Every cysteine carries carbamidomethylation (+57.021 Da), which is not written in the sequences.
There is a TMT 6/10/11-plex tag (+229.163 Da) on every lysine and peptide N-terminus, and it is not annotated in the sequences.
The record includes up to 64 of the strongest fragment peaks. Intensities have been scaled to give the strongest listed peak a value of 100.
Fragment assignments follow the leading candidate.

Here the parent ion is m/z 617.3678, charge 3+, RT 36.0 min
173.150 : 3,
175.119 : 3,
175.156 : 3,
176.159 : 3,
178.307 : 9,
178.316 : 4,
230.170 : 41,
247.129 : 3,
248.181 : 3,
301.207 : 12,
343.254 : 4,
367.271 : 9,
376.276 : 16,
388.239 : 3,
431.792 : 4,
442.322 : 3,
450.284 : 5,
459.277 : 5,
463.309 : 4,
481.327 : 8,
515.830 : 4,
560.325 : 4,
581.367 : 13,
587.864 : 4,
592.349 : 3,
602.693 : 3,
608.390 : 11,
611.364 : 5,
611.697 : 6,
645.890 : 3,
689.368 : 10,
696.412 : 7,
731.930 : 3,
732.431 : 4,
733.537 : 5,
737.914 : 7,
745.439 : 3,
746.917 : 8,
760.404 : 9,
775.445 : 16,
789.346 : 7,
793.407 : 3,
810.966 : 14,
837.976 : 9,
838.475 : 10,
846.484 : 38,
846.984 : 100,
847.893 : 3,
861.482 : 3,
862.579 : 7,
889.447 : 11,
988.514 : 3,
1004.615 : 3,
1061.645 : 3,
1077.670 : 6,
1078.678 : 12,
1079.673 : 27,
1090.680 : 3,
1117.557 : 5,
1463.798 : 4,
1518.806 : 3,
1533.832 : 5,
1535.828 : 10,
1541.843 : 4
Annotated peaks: 376.276 -> y1 +K, 733.537 -> y2 +K, 367.271 -> y2^2, 862.579 -> y3 +E, 431.792 -> y3^2, 481.327 -> y4^2 +V, 1090.680 -> y5 +E, 581.367 -> y6^2 +A, 645.890 -> y7^2 +E, 696.412 -> y8^2 +T, 731.930 -> y9^2 +A, 775.445 -> y10^2 +S, 301.207 -> b1 +A, 388.239 -> b2 +S, 459.277 -> b3 +A, 560.325 -> b4 +T, 689.368 -> b5 +E, 760.404 -> b6 +A, 889.447 -> b7 +E, 988.514 -> b8 +V, 1117.557 -> b9 +E, 737.914 -> b10^2 +K, 611.364 -> prec-18^3, 611.697 -> prec-17^3, 230.170 -> intact tag, 732.431 -> y9^2 isotope
Proposed peptide: ASATEAEVEKK
Estimated probability: 99%
Monoisotopic mass: 1849.0765 Da; Precursor error: +2.7 ppm; Matched intensity: 39%; Backbone bonds with an ion: 10 of 10; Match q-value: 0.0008; Observed mass: 1849.082 Da; Specificity: one end was not made by the enzyme

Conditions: Organism: Arabidopsis thaliana. Recorded for this sample: strain: Col-4; material: seedlings; genotype: wild type; medium: half-strength Murashige and Skoog, 1% sucrose, agar; fraction: 5. The peptides come from proteins digested with trypsin. Fragmentation: HCD; instrument: Orbitrap Fusion Lumos.